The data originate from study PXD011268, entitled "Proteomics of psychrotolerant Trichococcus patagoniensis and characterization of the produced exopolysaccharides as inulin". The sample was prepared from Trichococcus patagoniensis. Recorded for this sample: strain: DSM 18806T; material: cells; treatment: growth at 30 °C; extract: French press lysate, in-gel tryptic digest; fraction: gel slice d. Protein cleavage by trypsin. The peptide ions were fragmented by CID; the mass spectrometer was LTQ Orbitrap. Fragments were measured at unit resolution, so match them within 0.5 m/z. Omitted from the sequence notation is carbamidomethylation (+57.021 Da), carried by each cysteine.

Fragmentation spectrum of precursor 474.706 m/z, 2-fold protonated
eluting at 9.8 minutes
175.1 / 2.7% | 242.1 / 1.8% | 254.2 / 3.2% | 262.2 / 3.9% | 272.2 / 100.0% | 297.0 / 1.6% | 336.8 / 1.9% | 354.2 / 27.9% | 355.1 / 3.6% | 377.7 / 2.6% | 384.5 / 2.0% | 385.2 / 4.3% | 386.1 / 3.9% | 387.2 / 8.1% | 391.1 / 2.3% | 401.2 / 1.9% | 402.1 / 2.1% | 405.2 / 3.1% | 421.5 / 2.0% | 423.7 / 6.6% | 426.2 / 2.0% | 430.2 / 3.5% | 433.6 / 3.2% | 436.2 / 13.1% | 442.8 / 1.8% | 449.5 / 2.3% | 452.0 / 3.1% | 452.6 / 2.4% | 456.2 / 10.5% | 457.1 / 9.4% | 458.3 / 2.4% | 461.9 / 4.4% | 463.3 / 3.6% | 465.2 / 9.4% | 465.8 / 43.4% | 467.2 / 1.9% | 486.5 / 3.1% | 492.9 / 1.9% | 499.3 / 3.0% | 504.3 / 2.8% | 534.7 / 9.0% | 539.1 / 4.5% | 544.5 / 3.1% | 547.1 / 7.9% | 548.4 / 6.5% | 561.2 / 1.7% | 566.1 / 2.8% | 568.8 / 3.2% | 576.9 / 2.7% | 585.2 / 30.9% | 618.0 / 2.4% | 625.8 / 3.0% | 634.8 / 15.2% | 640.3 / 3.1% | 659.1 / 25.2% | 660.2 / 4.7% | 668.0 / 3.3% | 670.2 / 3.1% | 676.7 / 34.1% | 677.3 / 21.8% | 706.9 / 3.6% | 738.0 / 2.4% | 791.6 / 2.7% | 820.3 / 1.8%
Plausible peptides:
* QICCDPR	99%
Modifications: only the fixed ones | Chemical formula: C36H61N13O13S2 | Calculated monoisotopic mass: 947.3953 Da | Share of listed intensity explained: 48% | Backbone bonds with an ion: 5 of 6 | Organism: Trichococcus patagoniensis | Neutral mass: 947.397 Da
Annotated peaks:
175.1,y(1)
272.2,y(2)
387.2,y(3)
547.1,y(4)
354.2,y(5)^2
402.1,b(3)
677.3,b(5)
254.2,y(2)-18
385.2,b(3)-17
659.1,b(5)-18
465.8,p-18^2